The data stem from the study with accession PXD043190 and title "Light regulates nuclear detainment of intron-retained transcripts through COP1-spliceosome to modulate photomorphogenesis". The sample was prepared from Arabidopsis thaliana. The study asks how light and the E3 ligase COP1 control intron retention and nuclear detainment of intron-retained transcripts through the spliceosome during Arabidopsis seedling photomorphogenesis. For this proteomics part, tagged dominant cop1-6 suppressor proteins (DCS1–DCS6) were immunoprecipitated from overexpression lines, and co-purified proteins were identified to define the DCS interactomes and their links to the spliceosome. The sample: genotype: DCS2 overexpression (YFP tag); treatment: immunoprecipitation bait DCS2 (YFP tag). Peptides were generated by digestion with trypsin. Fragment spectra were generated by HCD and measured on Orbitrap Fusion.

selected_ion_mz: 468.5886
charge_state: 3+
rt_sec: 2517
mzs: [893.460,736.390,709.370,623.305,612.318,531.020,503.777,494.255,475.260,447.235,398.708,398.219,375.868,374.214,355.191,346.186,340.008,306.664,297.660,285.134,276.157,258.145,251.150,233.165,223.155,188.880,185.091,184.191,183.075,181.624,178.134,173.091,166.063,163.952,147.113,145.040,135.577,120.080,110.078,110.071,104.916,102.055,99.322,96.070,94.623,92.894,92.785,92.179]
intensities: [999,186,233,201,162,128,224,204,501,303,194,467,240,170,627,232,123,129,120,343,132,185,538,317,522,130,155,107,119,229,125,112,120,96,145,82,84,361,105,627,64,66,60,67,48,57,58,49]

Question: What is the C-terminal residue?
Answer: Arginine, R.

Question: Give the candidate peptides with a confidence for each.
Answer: IFHLPSPHTAQR (99%)

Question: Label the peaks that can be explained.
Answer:
893.46,y8+
110.07,imm H
355.19,y6++
251.15,int HL
223.16,int HL-CO
475.26,y4+
398.22,b3+
120.08,imm F
285.13,int FH
233.17,a2+
447.24,y8++
709.37,y6+
346.19,y6-H2O++
503.78,y9++
398.71,y7++
374.21,y3+
612.32,y5+
185.09,int PS
306.66,y5++
297.66,y5-H2O++
173.09,int TA